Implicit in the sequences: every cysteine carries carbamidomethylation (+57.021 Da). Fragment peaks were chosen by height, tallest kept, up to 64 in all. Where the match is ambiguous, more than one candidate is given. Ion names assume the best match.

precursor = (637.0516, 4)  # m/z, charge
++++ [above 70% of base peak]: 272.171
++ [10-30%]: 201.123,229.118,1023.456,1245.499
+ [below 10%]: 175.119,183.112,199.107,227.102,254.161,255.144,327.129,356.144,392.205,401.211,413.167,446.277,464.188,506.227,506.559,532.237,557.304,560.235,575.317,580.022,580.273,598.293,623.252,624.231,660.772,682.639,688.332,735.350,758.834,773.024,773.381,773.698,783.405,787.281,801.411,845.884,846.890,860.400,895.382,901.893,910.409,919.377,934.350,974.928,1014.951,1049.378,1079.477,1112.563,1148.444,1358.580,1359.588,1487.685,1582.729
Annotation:
* 175.12 = y1 +R
* 272.17 = y2 +P
* 598.29 = y5 +PND
* 735.35 = y6 +H
* 895.38 = y7 +C
* 660.77 = y10++ +DFY
* 758.83 = y12++ +PV
* 506.23 = y12+++
* 773.02 = y19+++
* 580.02 = y19++++
* 229.12 = b2 +VE
* 254.16 = y2-H2O
* 255.14 = y2-NH3
* 201.12 = a2
* 199.11 = internal EP-CO
* 227.10 = internal EP
* 327.13 = internal PND
* 356.14 = internal EPE
* 413.17 = internal PEEG
* 446.28 = internal GFKL
* 464.19 = internal HPND
* 560.24 = internal PEEGF
* 688.33 = internal PEEGFK
* 506.56 = y12+++ iso1
* 580.27 = y19++++ iso1
Shortlist: {"VEPEEGFKLPVDFYCHPNDPR": "90%"}
Modifications: only the fixed ones; Molecular formula: C115H165N29O35S; Calculated monoisotopic mass: 2544.1744 Da; Mass error: +1.2 ppm; Backbone bonds with an ion: 8 of 20; Measured neutral mass: 2544.177 Da; Stretches of unproven order: V1-E2, P3-L9, P10-V11, D12-Y14, P17-D19

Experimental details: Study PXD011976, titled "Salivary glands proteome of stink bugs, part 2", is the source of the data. Species sampled: Nezara viridula. The protein sample was treated with trypsin for digestion. Acquisition instrument: Q Exactive Plus.